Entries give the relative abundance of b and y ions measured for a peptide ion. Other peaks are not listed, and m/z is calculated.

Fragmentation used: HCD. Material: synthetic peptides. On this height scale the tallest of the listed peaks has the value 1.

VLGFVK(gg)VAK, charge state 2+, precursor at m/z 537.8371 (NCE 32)
147.113:0.080 "y1"
213.160:0.200 "b2"
218.150:0.040 "y2"
270.181:0.060 "b3"
317.218:0.040 "y3"
403.250:0.030 "y6^2"
417.250:0.020 "b4"
431.761:0.020 "y7^2"
488.303:0.080 "y8^2"
559.356:0.150 "y4"
658.425:0.160 "y5"
758.456:0.020 "b6"
805.493:0.090 "y6"
857.524:0.010 "b7"
862.515:1.000 "y7"
975.599:0.170 "y8"

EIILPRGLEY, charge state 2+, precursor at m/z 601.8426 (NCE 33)
182.081:0.140 "y1"
243.134:0.280 "b2"
356.218:0.100 "b3"
367.695:0.020 "y6^2"
469.302:0.010 "b4"
637.330:0.030 "y5"
734.383:1.000 "y6"
779.477:0.040 "b7"
847.467:0.400 "y7"
892.561:0.050 "b8"
960.551:0.550 "y8"
1021.604:0.040 "b9"

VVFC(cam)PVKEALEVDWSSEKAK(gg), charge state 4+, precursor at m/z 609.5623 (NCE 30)
199.144:0.680 "b2"
261.156:0.170 "y1"
332.193:0.170 "y2"
338.685:0.050 "y5^2"
346.213:0.110 "b3"
382.201:0.060 "y6^2"
460.288:0.220 "y3"
475.241:0.120 "y7^2"
480.255:0.060 "b8^2"
506.243:0.100 "b4"
515.773:0.080 "b9^2"
532.754:0.020 "y8^2"
582.288:0.060 "y9^2"
589.330:0.230 "y4"
603.296:0.070 "b5"
636.836:0.160 "b11^2"
644.002:0.020 "y16^3"
646.810:0.030 "y10^2"
676.362:0.830 "y5"
686.371:0.060 "b12^2"
702.364:0.060 "b6"
743.884:0.050 "b13^2"
746.368:0.040 "y18^3"
763.394:1.000 "y6"
949.474:0.240 "y7"
959.502:0.070 "b8"
965.499:0.200 "y16^2"
1030.539:0.150 "b9"
1045.515:0.050 "y17^2"
1064.501:0.220 "y8"
1143.623:0.080 "b10"
1163.569:0.050 "y9"
1272.666:0.070 "b11"

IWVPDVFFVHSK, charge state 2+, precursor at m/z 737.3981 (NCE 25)
300.171:0.710 "b2"
371.204:0.030 "y3"
399.239:0.190 "b3"
470.272:0.020 "y4"
538.282:0.160 "y9^2"
587.816:0.180 "y10^2"
617.341:0.020 "y5"
680.856:0.020 "y11^2"
764.409:0.030 "y6"
863.477:0.020 "y7"
978.504:0.020 "y8"
1075.557:1.000 "y9"
1174.625:0.190 "y10"

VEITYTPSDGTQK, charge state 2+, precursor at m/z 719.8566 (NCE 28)
147.113:0.020 "y1"
229.118:0.840 "b2"
275.171:0.020 "y2"
342.202:0.160 "b3"
366.680:0.040 "y7^2"
376.219:0.020 "y3"
417.204:0.020 "y8^2"
433.241:0.140 "y4"
443.250:0.130 "b4"
548.267:0.040 "y5"
549.259:0.010 "y10^2"
605.801:0.040 "y11^2"
606.313:0.050 "b5"
635.299:0.050 "y6"
707.361:0.030 "b6"
732.352:1.000 "y7"
833.400:0.650 "y8"
996.463:0.550 "y9"
1097.511:0.660 "y10"
1210.595:0.280 "y11"
1339.638:0.020 "y12"

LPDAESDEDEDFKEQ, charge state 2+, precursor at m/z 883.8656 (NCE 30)
147.076:0.440 "y1"
211.144:0.160 "b2"
276.119:0.220 "y2"
326.171:0.410 "b3"
397.208:0.350 "b4"
404.214:0.650 "y3"
526.251:0.360 "b5"
551.282:0.530 "y4"
613.283:0.110 "b6"
666.309:0.180 "y5"
728.310:0.240 "b7"
795.352:0.190 "y6"
810.831:0.320 "b14^2"
827.324:1.000 "y14^2"
857.352:0.130 "b8"
910.379:0.180 "y7"
972.379:0.180 "b9"
1039.422:0.160 "y8"
1101.422:0.090 "b10"
1154.448:0.170 "y9"
1216.449:0.400 "b11"
1241.480:0.470 "y10"
1363.517:0.140 "b12"
1370.523:0.190 "y11"
1441.560:0.130 "y12"
1491.612:0.040 "b13"
1556.587:0.190 "y13"
1653.640:0.050 "y14"

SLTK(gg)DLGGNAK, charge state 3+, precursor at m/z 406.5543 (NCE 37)
147.113:0.260 "y1"
195.111:0.020 "y4^2"
201.123:0.380 "b2"
218.150:0.310 "y2"
302.171:0.010 "b3"
332.193:0.120 "y3"
389.214:0.210 "y4"
446.236:1.000 "y5"
458.746:0.010 "y8^2"
509.270:0.020 "y9^2"
544.309:0.040 "b4"
559.320:0.350 "y6"
659.336:0.020 "b5"
674.347:0.550 "y7"
916.485:0.020 "y8"

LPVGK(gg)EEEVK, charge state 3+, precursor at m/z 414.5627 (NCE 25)
147.113:0.120 "y1"
211.144:0.110 "b2"
246.181:0.200 "y2"
305.190:0.020 "b5^2"
310.213:0.030 "b3"
367.234:0.010 "b4"
375.224:0.050 "y3"
438.227:0.100 "y6^2"
466.738:0.110 "y7^2"
504.266:0.110 "y4"
516.272:0.210 "y8^2"
564.798:1.000 "y9^2"
633.309:0.130 "y5"
875.447:0.070 "y6"
932.468:0.170 "y7"
996.500:0.010 "b8"
1031.537:0.040 "y8"